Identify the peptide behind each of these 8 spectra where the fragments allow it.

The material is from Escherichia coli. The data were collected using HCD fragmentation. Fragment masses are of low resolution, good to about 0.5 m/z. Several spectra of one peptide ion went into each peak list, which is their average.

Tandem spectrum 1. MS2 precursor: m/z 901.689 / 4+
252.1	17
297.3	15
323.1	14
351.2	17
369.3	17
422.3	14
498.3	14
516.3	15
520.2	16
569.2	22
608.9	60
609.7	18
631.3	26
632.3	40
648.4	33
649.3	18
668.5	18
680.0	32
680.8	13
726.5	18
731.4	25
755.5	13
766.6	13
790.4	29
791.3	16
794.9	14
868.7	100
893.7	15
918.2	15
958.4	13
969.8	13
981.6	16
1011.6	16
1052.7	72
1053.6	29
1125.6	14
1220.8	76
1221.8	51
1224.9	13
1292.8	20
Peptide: AAPM[+15.9949]M[+15.9949]QQPAQSNAAAPATVPSMEAPAAAEISGHIVR, tentative
Fragment ions:
252.1	17	unassigned
297.3	15	unassigned
323.1	14	unassigned
351.2	17	unassigned
369.3	17	b4-H2O or y3-H2O
422.3	14	unassigned
498.3	14	unassigned
516.3	15	b5-H2O
520.2	16	unassigned
569.2	22	unassigned
608.9	60	unassigned
609.7	18	unassigned
631.3	26	unassigned
632.3	40	unassigned
648.4	33	unassigned
649.3	18	unassigned
668.5	18	y6
680.0	32	b13++
680.8	13	unassigned
726.5	18	unassigned
731.4	25	unassigned
755.5	13	unassigned
766.6	13	unassigned
790.4	29	b7
791.3	16	b7 isotope
794.9	14	unassigned
868.7	100	y17++
893.7	15	unassigned
918.2	15	y18++
958.4	13	b9
969.8	13	unassigned
981.6	16	y9
1011.6	16	unassigned
1052.7	72	y10 or y21++
1053.6	29	unassigned
1125.6	14	unassigned
1220.8	76	y12
1221.8	51	y12 isotope
1224.9	13	unassigned
1292.8	20	unassigned

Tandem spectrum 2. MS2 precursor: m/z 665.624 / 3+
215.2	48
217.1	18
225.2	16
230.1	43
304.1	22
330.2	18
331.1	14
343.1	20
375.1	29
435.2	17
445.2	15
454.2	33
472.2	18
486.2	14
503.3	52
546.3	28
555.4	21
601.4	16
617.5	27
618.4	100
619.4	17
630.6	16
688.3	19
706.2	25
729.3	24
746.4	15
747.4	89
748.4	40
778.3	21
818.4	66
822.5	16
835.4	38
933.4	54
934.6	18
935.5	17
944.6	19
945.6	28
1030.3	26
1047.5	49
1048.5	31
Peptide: EIGN[+0.9840]GFSELNDAEDQAER, firm
PTMs: deamidation on N4; Bonds covered: 11 of 17; Protein: Lysine--tRNA ligase, heat inducible (lysU, P0A8N5); Location: 422-439; Organism: Escherichia coli
Fragment ions:
215.2	48	a2
217.1	18	unassigned
225.2	16	b2-H2O
230.1	43	unassigned
304.1	22	y2
330.2	18	unassigned
331.1	14	unassigned
343.1	20	unassigned
375.1	29	y3
435.2	17	unassigned
445.2	15	unassigned
454.2	33	b5-H2O
472.2	18	b5
486.2	14	y4-NH3
503.3	52	y4
546.3	28	unassigned
555.4	21	unassigned
601.4	16	unassigned
617.5	27	unassigned
618.4	100	y5
619.4	17	y5 isotope
630.6	16	unassigned
688.3	19	b7-H2O
706.2	25	b7
729.3	24	y6-H2O
746.4	15	unassigned
747.4	89	y6
748.4	40	y6 isotope
778.3	21	unassigned
818.4	66	y7
822.5	16	unassigned
835.4	38	b8
933.4	54	y8
934.6	18	y8 isotope
935.5	17	unassigned
944.6	19	unassigned
945.6	28	unassigned
1030.3	26	unassigned
1047.5	49	y9
1048.5	31	y9 isotope

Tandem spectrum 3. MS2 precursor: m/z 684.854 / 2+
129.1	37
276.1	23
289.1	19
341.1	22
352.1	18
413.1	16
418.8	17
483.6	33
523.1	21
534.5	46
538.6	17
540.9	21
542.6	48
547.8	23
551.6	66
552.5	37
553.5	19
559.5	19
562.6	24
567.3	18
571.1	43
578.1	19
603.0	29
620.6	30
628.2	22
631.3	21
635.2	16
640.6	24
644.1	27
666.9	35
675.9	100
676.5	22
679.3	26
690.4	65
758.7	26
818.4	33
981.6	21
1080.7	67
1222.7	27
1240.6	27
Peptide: KGTTYKPTESEK, firm
PTMs: none; Bonds covered: 6 of 11; Protein: Murein hydrolase activator EnvC (envC, P37690); Location: 271-282; Organism: Escherichia coli
Fragment ions:
129.1	37	y1-H2O
276.1	23	y2
289.1	19	unassigned
341.1	22	unassigned
352.1	18	unassigned
413.1	16	unassigned
418.8	17	unassigned
483.6	33	unassigned
523.1	21	unassigned
534.5	46	unassigned
538.6	17	unassigned
540.9	21	unassigned
542.6	48	unassigned
547.8	23	unassigned
551.6	66	b5
552.5	37	unassigned
553.5	19	unassigned
559.5	19	unassigned
562.6	24	unassigned
567.3	18	unassigned
571.1	43	unassigned
578.1	19	unassigned
603.0	29	unassigned
620.6	30	unassigned
628.2	22	unassigned
631.3	21	unassigned
635.2	16	unassigned
640.6	24	unassigned
644.1	27	unassigned
666.9	35	unassigned
675.9	100	p-H2O++
676.5	22	unassigned
679.3	26	b6
690.4	65	y6
758.7	26	unassigned
818.4	33	y7
981.6	21	y8
1080.7	67	unassigned
1222.7	27	b11
1240.6	27	y11

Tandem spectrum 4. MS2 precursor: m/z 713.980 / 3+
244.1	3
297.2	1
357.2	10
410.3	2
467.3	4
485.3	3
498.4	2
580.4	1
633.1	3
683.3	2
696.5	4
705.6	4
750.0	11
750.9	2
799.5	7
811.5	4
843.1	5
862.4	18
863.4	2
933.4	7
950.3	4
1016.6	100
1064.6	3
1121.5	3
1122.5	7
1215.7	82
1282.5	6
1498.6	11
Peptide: LENVSVGC[+57.0215]C[+57.0215]GMAGTYGHEAK, good
PTMs: carbamidomethylation on C8 and carbamidomethylation on C9; Bonds covered: 8 of 19; Protein: D-2-hydroxyglutarate dehydrogenase (ydiJ, P77748); Location: 943-962; Organism: Escherichia coli
Fragment ions:
244.1	3	unassigned
297.2	1	unassigned
357.2	10	b3
410.3	2	unassigned
467.3	4	unassigned
485.3	3	unassigned
498.4	2	unassigned
580.4	1	unassigned
633.1	3	unassigned
683.3	2	unassigned
696.5	4	unassigned
705.6	4	unassigned
750.0	11	y14++
750.9	2	unassigned
799.5	7	y15++
811.5	4	unassigned
843.1	5	y16++
862.4	18	y8
863.4	2	y8 isotope
933.4	7	y9
950.3	4	unassigned
1016.6	100	unassigned
1064.6	3	y10
1121.5	3	y11
1122.5	7	unassigned
1215.7	82	unassigned
1282.5	6	unassigned
1498.6	11	y14

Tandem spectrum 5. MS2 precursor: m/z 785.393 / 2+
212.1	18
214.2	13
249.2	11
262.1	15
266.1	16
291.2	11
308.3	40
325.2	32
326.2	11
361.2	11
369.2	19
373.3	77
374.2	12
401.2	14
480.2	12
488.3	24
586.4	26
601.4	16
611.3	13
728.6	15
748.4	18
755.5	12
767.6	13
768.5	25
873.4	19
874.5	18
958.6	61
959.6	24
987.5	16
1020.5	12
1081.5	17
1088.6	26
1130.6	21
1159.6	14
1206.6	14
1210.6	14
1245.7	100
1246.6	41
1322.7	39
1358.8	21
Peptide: NPIN[+0.9840]GDPIFLDPEK, firm
PTMs: deamidation on N4; Bonds covered: 9 of 13; Protein: Queuine tRNA-ribosyltransferase (tgt, P0A847); Location: 113-126; Organism: Escherichia coli
Fragment ions:
212.1	18	b2
214.2	13	unassigned
249.2	11	unassigned
262.1	15	unassigned
266.1	16	unassigned
291.2	11	unassigned
308.3	40	b3-NH3
325.2	32	b3
326.2	11	unassigned
361.2	11	unassigned
369.2	19	unassigned
373.3	77	y3
374.2	12	y3 isotope
401.2	14	unassigned
480.2	12	b5-NH3 or y8++
488.3	24	y4
586.4	26	unassigned
601.4	16	y5
611.3	13	unassigned
728.6	15	y13++
748.4	18	y6
755.5	12	unassigned
767.6	13	unassigned
768.5	25	unassigned
873.4	19	unassigned
874.5	18	unassigned
958.6	61	y8
959.6	24	y8 isotope
987.5	16	unassigned
1020.5	12	unassigned
1081.5	17	unassigned
1088.6	26	unassigned
1130.6	21	y10
1159.6	14	unassigned
1206.6	14	unassigned
1210.6	14	unassigned
1245.7	100	y11
1246.6	41	y11 isotope
1322.7	39	unassigned
1358.8	21	y12

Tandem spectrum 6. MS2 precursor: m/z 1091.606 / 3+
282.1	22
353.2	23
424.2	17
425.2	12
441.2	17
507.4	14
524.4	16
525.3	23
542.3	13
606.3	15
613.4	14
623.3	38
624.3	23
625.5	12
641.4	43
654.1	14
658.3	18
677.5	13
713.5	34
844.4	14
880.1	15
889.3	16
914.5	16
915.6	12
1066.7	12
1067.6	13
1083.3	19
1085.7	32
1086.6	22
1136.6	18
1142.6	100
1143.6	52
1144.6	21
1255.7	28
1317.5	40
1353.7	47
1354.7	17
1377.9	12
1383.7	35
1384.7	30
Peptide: NGLGVTVPGTGMVGLPIAAALGALGGNANAGLEVLK, good
PTMs: none; Bonds covered: 10 of 35; Protein: UPF0597 protein YhaM (yhaM, P42626); Location: 62-97; Organism: Escherichia coli
Fragment ions:
282.1	22	unassigned
353.2	23	unassigned
424.2	17	b5-NH3
425.2	12	unassigned
441.2	17	b5
507.4	14	unassigned
524.4	16	unassigned
525.3	23	b6-NH3
542.3	13	b6
606.3	15	unassigned
613.4	14	unassigned
623.3	38	b7-H2O
624.3	23	unassigned
625.5	12	unassigned
641.4	43	b7
654.1	14	unassigned
658.3	18	y6
677.5	13	b15++
713.5	34	unassigned
844.4	14	unassigned
880.1	15	b20-H2O++
889.3	16	b20++
914.5	16	y9
915.6	12	unassigned
1066.7	12	unassigned
1067.6	13	y11-H2O or b12-NH3
1083.3	19	unassigned
1085.7	32	unassigned
1086.6	22	unassigned
1136.6	18	unassigned
1142.6	100	y12
1143.6	52	y12 isotope
1144.6	21	unassigned
1255.7	28	y13
1317.5	40	unassigned
1353.7	47	b15
1354.7	17	b15 isotope
1377.9	12	unassigned
1383.7	35	y15
1384.7	30	y15 isotope

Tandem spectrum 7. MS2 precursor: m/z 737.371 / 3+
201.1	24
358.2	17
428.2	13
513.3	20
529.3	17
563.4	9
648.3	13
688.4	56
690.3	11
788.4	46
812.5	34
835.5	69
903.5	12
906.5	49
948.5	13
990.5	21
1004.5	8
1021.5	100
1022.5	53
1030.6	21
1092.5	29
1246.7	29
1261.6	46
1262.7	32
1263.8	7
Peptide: AAPSFGGTTGTLQDAFDLEALK, tentative
Fragment ions:
201.1	24	unassigned
358.2	17	unassigned
428.2	13	unassigned
513.3	20	b6-H2O
529.3	17	unassigned
563.4	9	unassigned
648.3	13	unassigned
688.4	56	y6
690.3	11	unassigned
788.4	46	unassigned
812.5	34	unassigned
835.5	69	y7
903.5	12	unassigned
906.5	49	y8
948.5	13	b11
990.5	21	unassigned
1004.5	8	y9-NH3
1021.5	100	y9
1022.5	53	y9 isotope
1030.6	21	unassigned
1092.5	29	unassigned
1246.7	29	unassigned
1261.6	46	unassigned
1262.7	32	unassigned
1263.8	7	unassigned

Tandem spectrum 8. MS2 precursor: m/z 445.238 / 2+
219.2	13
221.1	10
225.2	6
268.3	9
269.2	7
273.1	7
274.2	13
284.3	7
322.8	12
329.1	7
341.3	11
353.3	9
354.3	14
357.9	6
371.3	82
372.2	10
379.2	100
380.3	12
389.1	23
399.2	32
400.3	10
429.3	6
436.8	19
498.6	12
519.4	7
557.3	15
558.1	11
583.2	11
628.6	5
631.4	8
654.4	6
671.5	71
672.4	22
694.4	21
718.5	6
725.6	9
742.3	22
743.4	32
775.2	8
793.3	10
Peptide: FANWPVR, firm
PTMs: none; Bonds covered: 5 of 6; Protein: Transcription-repair-coupling factor (mfd, P30958); Location: 673-679; Organism: Escherichia coli
Fragment ions:
219.2	13	b2
221.1	10	unassigned
225.2	6	unassigned
268.3	9	unassigned
269.2	7	unassigned
273.1	7	unassigned
274.2	13	y2
284.3	7	unassigned
322.8	12	unassigned
329.1	7	unassigned
341.3	11	unassigned
353.3	9	y3-H2O
354.3	14	y3-NH3
357.9	6	unassigned
371.3	82	y3
372.2	10	y3 isotope
379.2	100	unassigned
380.3	12	unassigned
389.1	23	unassigned
399.2	32	unassigned
400.3	10	unassigned
429.3	6	unassigned
436.8	19	unassigned
498.6	12	unassigned
519.4	7	b4
557.3	15	y4
558.1	11	unassigned
583.2	11	unassigned
628.6	5	unassigned
631.4	8	unassigned
654.4	6	y5-NH3
671.5	71	y5
672.4	22	y5 isotope
694.4	21	unassigned
718.5	6	unassigned
725.6	9	unassigned
742.3	22	y6
743.4	32	unassigned
775.2	8	unassigned
793.3	10	unassigned